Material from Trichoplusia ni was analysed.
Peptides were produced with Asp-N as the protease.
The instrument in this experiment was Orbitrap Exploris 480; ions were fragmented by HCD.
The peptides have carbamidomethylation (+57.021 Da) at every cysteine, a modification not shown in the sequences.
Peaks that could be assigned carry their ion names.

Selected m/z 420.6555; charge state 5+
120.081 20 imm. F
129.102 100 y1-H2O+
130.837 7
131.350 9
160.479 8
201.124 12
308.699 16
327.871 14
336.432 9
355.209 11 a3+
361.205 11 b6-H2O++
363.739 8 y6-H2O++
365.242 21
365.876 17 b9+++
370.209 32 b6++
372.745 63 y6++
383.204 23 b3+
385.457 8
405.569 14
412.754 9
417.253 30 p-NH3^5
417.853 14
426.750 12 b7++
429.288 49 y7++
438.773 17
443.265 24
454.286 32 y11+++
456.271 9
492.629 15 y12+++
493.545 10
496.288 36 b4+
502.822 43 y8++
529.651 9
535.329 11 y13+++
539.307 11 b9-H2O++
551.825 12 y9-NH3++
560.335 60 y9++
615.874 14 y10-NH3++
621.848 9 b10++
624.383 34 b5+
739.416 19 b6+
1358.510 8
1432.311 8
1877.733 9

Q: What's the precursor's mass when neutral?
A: With 1.00728 as the proton mass, (m/z − 1.00728) × 5 = 2098.241 Da.

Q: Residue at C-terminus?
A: K = lysine.

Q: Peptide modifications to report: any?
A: No modification to report.

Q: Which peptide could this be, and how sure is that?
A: PREIKDIKDFLLTARRK (prob. 99%)